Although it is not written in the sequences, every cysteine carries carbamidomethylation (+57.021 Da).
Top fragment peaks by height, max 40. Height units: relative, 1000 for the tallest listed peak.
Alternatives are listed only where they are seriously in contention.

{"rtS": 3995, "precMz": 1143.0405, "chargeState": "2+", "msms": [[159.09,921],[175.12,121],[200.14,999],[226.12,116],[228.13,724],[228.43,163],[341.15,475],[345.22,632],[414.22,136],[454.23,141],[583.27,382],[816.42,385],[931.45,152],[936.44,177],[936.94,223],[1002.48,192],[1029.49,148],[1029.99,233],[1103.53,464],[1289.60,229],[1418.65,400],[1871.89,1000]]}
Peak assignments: 175.12 y1 +R, 345.22 y3 +GL, 816.42 y7, 931.45 y8 +D, 1002.48 y9 +A, 1103.53 y10 +T, 1289.60 y11 +W, 1418.65 y12 +E, 1871.89 y16, 936.44 y16^2+, 1029.49 y17^2+ +W, 228.13 b2 +NI, 414.22 b3 +W, 200.14 a2, 226.12 PQ internal, 341.15 PQD internal, 454.23 PQDL internal, 583.27 PQDLE internal, 159.09 imm(W), 936.94 y16^2+ isotope, 1029.99 y17^2+ isotope
Proposed sequence: NIWPQDLEWTADNEIDGLR
Certainty: very strong
Close rivals: -
Elemental formula: C101H149N27O34
Mass error: -4.2 ppm
Explained intensity: 98%
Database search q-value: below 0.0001
Protein: Putative acyl-CoA synthetase CCNA_01223 (CCNA_01223, A0A0H3C605)
Protein positions: 470-488
Observed mass: 2284.066 Da
Order taken from the database: N1-I2, P4-L7, N13-D16, G17-L18

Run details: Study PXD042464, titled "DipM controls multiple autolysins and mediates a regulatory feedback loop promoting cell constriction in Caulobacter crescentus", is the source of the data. organism=Caulobacter vibrioides. The sample: strain: NA1000 derivative; material: cells; extract: anti-FLAG co-immunoprecipitation after formaldehyde crosslinking. Cleavage enzyme: trypsin. Fragmentation: HCD; instrument: Q Exactive Plus.